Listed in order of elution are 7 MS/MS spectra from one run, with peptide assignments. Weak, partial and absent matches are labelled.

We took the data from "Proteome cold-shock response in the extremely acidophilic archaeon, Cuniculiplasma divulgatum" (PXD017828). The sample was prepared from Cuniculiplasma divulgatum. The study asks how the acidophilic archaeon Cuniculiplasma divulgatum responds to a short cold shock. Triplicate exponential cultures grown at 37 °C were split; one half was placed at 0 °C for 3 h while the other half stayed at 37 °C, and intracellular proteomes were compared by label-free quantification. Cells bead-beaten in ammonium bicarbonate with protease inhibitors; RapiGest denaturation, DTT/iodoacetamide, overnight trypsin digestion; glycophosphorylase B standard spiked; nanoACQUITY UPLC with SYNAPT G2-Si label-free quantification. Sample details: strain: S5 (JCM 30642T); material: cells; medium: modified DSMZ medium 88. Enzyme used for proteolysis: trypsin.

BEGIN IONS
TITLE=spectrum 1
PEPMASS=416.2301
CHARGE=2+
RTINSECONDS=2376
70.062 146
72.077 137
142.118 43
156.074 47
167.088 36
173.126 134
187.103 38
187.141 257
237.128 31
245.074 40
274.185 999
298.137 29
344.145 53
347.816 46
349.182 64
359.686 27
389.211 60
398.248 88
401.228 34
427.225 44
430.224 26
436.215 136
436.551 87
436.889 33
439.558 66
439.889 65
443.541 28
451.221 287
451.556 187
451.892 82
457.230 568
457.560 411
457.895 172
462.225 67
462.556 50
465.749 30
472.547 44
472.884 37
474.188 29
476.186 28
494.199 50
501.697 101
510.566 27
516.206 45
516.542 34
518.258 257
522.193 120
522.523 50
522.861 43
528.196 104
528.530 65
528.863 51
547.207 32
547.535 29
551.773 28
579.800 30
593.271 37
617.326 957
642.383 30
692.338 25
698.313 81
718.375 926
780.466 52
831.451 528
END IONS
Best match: ITVEDVR
How sure: 70%
Fragment ions: 187.141 = a2; 245.074 = ED internal; 274.185 = y2; 344.145 = VED internal; 359.686 = y6²⁺; 389.211 = y3; 518.258 = y4; 617.326 = y5; 718.375 = y6; 831.451 = parent

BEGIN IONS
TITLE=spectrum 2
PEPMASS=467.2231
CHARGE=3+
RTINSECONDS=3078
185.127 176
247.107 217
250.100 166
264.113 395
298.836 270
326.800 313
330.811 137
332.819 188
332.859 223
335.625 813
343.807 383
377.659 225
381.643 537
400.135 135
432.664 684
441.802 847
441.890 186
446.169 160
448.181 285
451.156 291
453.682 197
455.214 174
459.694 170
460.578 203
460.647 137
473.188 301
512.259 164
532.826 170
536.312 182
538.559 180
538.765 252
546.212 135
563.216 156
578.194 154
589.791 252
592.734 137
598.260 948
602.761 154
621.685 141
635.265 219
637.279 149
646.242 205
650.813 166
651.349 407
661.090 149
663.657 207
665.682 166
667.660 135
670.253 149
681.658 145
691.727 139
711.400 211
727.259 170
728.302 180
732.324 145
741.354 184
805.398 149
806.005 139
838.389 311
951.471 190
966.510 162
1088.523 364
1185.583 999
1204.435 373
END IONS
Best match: unassigned

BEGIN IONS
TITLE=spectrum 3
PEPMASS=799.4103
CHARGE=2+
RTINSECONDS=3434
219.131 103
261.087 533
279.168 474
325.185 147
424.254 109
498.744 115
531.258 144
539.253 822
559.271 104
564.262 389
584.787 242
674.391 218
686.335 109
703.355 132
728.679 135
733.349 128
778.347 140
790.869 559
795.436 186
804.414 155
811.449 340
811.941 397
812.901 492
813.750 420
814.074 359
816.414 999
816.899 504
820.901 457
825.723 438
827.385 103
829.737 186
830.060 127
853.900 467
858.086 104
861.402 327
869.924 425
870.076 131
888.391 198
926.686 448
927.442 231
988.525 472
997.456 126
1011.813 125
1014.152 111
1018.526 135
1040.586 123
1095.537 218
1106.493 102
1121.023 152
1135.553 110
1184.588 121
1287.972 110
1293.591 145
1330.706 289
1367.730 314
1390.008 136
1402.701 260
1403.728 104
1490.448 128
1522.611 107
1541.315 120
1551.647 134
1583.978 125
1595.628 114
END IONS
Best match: no reliable match

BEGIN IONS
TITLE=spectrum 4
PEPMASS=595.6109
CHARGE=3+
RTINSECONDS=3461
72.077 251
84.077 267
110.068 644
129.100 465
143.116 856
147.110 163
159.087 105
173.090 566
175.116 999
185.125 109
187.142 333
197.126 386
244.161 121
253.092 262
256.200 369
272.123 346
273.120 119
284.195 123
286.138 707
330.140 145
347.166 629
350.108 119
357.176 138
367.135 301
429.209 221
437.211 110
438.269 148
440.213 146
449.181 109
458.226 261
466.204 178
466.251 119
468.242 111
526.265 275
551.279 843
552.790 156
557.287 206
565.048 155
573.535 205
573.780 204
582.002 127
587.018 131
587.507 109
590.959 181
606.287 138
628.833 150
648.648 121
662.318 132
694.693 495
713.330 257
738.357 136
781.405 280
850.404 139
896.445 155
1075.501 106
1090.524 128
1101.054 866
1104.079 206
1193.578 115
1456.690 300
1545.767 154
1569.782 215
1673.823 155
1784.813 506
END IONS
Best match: no confident match

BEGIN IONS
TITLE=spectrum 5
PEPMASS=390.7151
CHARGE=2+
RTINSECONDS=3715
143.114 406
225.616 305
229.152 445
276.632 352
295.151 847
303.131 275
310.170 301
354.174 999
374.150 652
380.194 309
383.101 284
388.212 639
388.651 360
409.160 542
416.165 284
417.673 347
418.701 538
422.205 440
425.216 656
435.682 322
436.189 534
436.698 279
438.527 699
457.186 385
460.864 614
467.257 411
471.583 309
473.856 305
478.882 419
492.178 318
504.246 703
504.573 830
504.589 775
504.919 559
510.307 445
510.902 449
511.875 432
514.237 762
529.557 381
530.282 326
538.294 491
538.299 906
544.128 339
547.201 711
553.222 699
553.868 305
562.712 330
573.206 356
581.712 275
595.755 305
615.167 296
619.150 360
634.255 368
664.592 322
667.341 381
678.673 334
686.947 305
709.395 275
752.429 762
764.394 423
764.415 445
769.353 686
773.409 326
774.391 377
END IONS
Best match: no peptide assigned

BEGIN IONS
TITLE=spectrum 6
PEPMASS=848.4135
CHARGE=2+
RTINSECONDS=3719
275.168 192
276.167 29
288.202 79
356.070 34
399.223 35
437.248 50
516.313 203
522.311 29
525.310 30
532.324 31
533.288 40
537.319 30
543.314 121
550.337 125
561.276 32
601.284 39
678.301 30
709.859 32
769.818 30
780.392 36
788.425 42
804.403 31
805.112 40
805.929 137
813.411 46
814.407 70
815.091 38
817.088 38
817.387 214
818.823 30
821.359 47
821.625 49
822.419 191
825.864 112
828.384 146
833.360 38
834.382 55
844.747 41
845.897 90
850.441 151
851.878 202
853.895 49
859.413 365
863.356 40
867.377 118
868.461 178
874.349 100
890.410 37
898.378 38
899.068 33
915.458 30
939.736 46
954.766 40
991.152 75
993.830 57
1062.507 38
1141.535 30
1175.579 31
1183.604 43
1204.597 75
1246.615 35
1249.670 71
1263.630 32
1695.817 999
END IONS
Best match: C[Carbamidomethyl]NTEGQLLEESFIR
How sure: 25%
Could also be: RENDTVVGM[Oxidation]NFELR, probability 5%
Fragment ions for the first candidate: 288.202 = y2; 522.311 = y4; 780.392 = y6

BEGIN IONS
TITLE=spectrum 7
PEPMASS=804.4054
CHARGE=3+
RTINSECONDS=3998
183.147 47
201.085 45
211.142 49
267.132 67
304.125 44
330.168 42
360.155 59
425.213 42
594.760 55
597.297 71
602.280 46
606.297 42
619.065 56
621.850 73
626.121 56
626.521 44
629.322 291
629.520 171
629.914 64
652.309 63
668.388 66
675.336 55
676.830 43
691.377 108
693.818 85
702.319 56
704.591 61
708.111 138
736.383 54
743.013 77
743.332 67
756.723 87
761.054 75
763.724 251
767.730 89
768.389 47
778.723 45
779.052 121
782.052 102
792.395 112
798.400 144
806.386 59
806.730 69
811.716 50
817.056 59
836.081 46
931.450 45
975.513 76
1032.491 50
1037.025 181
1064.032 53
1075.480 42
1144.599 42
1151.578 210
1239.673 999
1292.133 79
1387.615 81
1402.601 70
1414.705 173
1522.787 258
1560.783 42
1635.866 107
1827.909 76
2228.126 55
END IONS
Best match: none found